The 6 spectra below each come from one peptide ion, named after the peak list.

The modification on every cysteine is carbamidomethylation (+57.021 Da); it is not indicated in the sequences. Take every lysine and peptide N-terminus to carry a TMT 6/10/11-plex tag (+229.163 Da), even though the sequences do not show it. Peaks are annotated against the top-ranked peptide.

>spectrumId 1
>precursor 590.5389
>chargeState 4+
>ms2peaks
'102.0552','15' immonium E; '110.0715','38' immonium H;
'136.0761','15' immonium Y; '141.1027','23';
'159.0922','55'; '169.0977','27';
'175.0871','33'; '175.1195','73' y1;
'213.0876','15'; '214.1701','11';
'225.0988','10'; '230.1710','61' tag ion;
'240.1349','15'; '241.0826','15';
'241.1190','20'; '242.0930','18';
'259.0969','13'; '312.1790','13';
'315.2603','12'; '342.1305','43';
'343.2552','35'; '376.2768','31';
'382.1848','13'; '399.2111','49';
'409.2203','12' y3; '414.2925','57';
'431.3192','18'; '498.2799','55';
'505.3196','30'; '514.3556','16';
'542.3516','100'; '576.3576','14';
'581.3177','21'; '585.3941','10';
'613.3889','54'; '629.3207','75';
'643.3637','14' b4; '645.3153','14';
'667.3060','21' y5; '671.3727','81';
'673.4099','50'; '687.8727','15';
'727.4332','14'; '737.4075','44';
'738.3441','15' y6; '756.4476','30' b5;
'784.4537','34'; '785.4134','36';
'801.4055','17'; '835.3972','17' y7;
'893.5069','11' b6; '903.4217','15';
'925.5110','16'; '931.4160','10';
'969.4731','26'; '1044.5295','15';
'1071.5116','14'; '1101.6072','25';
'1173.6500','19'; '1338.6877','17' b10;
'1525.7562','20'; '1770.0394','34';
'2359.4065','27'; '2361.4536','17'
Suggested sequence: VDQALHTQTDADPAEEYAR
How sure: 0.90
Theoretical neutral mass: 2358.1291 Da | Cleavages seen: 9 of 18 | Observed mass: 2358.126 Da

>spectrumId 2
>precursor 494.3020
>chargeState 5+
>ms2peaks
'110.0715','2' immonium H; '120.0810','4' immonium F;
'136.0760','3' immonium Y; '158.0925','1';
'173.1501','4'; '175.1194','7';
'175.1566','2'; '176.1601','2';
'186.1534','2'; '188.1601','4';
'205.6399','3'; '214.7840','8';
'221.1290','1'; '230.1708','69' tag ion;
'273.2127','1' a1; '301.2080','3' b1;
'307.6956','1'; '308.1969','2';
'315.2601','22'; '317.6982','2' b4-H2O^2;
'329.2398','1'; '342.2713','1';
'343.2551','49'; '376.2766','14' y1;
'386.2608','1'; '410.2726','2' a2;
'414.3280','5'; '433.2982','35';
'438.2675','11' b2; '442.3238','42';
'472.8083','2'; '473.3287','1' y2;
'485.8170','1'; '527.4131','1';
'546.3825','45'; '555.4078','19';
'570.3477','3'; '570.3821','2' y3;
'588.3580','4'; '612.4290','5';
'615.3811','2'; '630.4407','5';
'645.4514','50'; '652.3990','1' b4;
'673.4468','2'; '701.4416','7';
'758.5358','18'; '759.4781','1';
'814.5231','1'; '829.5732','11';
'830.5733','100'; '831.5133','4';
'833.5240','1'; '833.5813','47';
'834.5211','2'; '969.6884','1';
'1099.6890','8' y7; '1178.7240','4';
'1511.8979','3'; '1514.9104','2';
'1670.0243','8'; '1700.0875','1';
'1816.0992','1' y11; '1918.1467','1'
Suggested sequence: AHLTFPKDYPLRPPK
How sure: 0.90
Theoretical neutral mass: 2466.4720 Da | Cleavages seen: 7 of 14 | Observed mass: 2466.474 Da

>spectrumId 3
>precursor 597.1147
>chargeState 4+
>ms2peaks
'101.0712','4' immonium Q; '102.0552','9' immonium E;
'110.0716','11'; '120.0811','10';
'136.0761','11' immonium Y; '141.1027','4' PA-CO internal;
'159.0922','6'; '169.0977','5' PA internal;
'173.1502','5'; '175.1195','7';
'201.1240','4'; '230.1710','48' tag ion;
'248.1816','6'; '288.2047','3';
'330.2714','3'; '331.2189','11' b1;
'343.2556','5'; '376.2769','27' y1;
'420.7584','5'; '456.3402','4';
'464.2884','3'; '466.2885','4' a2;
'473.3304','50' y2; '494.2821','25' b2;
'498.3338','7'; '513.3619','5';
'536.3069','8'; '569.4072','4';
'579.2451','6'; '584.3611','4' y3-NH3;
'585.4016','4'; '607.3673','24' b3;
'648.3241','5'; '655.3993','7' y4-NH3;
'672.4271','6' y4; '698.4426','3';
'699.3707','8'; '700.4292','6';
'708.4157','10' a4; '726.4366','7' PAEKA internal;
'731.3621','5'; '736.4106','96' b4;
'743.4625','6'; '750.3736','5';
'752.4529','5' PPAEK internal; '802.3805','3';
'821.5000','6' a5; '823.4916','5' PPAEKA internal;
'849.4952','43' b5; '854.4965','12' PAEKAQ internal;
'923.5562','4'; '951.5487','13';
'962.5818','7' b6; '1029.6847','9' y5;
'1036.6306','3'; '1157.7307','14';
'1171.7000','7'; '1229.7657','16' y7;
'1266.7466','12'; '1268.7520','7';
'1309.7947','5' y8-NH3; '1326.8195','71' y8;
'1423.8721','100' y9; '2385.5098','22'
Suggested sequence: TYIELLPPAEKAQPK
How sure: 0.99
Theoretical neutral mass: 2384.4288 Da | Cleavages seen: 12 of 14 | Observed mass: 2384.430 Da

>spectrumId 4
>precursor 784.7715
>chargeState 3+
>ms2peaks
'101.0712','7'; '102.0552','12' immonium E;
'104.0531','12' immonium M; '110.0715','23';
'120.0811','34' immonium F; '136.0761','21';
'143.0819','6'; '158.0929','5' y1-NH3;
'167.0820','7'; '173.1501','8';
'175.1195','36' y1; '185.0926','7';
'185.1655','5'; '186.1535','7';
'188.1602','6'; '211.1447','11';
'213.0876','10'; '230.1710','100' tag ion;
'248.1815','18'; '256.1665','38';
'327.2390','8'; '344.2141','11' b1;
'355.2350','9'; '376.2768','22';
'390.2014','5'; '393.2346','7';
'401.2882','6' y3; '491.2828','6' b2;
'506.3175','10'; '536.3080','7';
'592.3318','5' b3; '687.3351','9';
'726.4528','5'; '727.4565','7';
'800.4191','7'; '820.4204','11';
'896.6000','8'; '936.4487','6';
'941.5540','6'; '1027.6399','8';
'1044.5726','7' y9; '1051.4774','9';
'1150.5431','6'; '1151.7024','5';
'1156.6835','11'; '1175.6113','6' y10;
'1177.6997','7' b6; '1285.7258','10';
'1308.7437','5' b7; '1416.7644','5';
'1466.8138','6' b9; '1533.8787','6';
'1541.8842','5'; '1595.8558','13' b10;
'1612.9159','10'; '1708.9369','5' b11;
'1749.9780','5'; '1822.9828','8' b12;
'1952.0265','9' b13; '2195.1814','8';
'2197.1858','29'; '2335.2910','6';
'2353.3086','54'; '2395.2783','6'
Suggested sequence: NFTVEKMSAEINEIIR
How sure: 0.99
Theoretical neutral mass: 2351.2925 Da | Cleavages seen: 11 of 15 | Observed mass: 2351.293 Da

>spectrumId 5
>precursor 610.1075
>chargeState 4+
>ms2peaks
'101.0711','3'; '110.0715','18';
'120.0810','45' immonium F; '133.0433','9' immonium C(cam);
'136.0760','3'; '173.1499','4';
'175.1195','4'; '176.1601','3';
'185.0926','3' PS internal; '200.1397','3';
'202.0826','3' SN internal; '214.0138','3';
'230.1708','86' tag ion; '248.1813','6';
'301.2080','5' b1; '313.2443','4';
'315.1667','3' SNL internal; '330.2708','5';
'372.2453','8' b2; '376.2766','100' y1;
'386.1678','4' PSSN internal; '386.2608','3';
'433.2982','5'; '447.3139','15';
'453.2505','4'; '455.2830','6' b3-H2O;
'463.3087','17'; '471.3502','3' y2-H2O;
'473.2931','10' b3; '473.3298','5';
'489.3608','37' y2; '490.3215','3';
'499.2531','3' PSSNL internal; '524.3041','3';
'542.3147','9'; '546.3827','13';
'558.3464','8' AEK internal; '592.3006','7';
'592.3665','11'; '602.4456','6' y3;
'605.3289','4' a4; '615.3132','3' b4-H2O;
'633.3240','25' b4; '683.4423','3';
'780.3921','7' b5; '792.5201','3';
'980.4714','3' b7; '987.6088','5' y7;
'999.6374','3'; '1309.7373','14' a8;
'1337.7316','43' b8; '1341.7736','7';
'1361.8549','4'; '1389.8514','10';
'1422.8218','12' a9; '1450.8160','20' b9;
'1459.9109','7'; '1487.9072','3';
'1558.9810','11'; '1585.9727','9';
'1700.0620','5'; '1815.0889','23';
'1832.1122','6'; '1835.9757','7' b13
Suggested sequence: AATCFAEKLPSSNLLK
How sure: 0.99
Theoretical neutral mass: 2436.4019 Da | Cleavages seen: 11 of 15 | Observed mass: 2436.401 Da

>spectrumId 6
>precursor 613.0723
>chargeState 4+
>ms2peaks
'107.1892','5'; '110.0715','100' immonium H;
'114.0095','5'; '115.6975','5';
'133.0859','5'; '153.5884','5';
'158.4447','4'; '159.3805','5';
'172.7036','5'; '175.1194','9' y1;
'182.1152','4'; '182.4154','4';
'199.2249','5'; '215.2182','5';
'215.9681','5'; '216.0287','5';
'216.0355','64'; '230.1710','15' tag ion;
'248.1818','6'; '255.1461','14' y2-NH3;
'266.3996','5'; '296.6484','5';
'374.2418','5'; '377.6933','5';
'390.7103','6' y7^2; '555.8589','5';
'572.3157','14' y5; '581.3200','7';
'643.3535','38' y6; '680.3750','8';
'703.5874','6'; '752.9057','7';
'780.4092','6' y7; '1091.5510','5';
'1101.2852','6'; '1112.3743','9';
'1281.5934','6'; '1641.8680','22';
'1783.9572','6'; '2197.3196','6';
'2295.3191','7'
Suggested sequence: QHRPLPSTPDSSHHAQATPR
How sure: 0.90
Theoretical neutral mass: 2448.2573 Da | Cleavages seen: 4 of 19 | Observed mass: 2448.260 Da

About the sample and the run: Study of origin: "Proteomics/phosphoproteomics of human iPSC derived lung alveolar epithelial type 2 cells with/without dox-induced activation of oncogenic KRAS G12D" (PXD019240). Sample source (organism): Homo sapiens. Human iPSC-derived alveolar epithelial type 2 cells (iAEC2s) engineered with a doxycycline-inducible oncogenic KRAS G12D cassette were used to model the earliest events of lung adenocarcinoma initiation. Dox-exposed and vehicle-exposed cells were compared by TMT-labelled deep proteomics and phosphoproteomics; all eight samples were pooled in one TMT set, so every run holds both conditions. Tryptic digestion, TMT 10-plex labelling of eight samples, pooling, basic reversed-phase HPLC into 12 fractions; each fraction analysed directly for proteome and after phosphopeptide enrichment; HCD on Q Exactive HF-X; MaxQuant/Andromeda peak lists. Enzyme used for proteolysis: trypsin. The instrument in this experiment was Q Exactive HF-X. Multiply charged fragments may be listed at their singly charged m/z, since the data were charge-deconvoluted.